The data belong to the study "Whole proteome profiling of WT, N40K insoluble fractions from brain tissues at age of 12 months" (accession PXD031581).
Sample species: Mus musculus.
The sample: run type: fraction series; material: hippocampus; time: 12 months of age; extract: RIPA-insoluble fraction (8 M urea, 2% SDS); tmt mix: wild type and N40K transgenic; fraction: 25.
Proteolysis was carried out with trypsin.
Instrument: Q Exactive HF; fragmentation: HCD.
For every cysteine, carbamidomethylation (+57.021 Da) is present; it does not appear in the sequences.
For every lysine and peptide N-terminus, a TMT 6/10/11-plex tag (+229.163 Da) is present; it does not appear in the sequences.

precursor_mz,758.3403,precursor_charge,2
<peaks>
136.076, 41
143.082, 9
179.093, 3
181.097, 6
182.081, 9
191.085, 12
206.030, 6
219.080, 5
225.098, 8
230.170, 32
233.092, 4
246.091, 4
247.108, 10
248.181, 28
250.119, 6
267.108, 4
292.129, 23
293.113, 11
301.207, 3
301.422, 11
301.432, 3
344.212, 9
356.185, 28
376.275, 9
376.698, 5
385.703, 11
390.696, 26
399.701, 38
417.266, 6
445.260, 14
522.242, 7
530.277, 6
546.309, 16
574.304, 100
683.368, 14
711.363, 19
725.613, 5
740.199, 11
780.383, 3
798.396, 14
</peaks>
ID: NTEHSMNYQY
Assignment confidence: 99%
Mass error: -0.2 ppm | Explained intensity: 72% | Backbone bonds with an ion: 7 of 9 | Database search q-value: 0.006 | From protein: Interleukin enhancer-binding factor 3 (Ilf3, Q9Z1X4) | Position in protein: 888-897 | Observed mass: 1514.666 Da | Residues whose order the peaks leave open: M6-N7, Y8-Q9
Peak identities: immonium Y at 136.08, y1 at 182.08, int SM-CO at 191.09, int SM at 219.08, int HS at 225.10, cleaved tag at 230.17, int MN at 246.09, int EH at 267.11, y2-H2O at 292.13, y2-NH3 at 293.11, b1 at 344.21, b5-H2O++ at 390.70, b5++ at 399.70, a2 at 417.27, b2 at 445.26, b7++ at 522.24, a3 at 546.31, b3 at 574.30, a4 at 683.37, b4 at 711.36, b5-H2O at 780.38, b5 at 798.40